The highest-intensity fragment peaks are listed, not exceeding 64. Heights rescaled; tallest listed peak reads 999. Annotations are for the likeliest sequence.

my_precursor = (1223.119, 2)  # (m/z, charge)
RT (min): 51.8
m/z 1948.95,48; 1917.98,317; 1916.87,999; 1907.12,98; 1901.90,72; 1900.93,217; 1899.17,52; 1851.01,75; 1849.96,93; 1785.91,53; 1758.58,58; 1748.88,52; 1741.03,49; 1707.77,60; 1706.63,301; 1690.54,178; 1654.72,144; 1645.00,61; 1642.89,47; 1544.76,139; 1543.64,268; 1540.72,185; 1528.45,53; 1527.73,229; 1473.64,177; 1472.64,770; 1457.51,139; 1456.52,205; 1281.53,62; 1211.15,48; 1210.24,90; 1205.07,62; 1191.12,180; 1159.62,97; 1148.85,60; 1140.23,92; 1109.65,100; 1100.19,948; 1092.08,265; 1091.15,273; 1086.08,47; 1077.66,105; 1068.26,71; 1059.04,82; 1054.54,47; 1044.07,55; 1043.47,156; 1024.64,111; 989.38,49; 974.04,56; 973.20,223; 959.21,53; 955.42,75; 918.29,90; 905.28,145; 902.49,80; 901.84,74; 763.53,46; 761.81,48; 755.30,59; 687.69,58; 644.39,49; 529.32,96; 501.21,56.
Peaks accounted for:
501.21: a6
529.32: b6
902.49: b9
905.28: y8
955.42: b10-18
1024.64: y18^2
1109.65: y20^2
1472.64: y13
1473.64: y13+i
1540.72: b15
1543.64: y14
1544.76: y14+i
1706.63: y15
1707.77: y15+i
1748.88: b17
1849.96: b18
1851.01: b18+i
1916.87: y17
1917.98: y17+i
Ranking:
1. GAVGIMPIYAPEELVHATGYLPM(+15.99) | secure
PTMs: oxidation on M23 | Calculated monoisotopic mass: 2444.2120 Da | Matched intensity: 44% | Bond coverage: 9 of 22 | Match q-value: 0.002 | Source protein: R-phenyllactate dehydratase beta subunit (fldC, A0A136WEH2) | Neutral mass: 2444.223 Da | Cleavage: one end was not made by the enzyme | Order not fixed by the main ion series: G1-V3, G4-I5, P7-I8, P11-V15, H16-A17, G19-M23

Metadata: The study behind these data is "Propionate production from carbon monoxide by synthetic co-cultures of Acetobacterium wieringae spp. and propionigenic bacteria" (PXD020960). Organisms in this study: Acetobacterium wieringae and Anaerotignum neopropionicum DSM 3847. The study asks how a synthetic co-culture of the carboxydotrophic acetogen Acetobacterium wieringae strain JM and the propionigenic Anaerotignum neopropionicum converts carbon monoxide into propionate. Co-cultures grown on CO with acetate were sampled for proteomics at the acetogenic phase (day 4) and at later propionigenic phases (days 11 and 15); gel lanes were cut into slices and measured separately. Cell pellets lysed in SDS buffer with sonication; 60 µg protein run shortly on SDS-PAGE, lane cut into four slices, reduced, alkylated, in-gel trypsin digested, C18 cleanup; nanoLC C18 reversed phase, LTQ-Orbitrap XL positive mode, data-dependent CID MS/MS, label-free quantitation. Proteins were subjected to digestion with trypsin. Fragmentation | CID. Fragment m/z values are accurate only to about 0.5.